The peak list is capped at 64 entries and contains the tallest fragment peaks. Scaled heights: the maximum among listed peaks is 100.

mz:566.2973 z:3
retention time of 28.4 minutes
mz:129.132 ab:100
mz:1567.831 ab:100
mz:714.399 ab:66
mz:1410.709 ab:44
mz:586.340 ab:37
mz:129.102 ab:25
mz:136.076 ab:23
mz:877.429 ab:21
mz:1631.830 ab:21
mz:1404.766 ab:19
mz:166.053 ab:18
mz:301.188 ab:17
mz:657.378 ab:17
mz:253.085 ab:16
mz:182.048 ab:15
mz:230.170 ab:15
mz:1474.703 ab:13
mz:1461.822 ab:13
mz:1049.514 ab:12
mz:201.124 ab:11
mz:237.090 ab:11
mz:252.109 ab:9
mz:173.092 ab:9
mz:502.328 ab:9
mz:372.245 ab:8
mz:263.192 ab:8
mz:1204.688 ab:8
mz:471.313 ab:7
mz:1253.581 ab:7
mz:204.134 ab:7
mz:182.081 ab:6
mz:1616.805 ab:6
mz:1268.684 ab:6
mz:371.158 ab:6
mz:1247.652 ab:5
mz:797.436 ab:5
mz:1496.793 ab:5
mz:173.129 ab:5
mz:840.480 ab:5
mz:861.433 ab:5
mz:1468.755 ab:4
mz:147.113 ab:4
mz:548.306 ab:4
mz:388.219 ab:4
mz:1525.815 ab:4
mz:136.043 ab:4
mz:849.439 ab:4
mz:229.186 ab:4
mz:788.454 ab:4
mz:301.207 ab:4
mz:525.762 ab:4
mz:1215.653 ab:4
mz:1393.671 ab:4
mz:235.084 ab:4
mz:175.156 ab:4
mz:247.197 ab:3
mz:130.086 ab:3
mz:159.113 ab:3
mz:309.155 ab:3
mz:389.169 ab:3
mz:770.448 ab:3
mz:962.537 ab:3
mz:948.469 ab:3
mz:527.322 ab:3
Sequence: HNHYTQKSLSLSPGK (strong)
Modifications: none
Monoisotopic mass: 1695.8693 Da
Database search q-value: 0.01
Protein: Immunoglobulin gamma-1 heavy chain (P0DOX5)
Residues: 435-449
Taxon: Homo sapiens
Precursor neutral mass: 1695.870 Da
Cleavage: one end was not made by the enzyme
Assignments:
y1-18: 129.102
y1-17: 130.086
immonium Y: 136.076
y1: 147.113
y2: 204.134
b2-17: 235.084
b2: 252.109
y3: 301.188
b3-18: 371.158
y4: 388.219
b3: 389.169
y8-18: 770.448
y8: 788.454

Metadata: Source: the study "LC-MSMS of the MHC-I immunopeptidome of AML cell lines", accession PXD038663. The sample material stems from Homo sapiens. The protease used was trypsin. Which instrument? Orbitrap Exploris 480.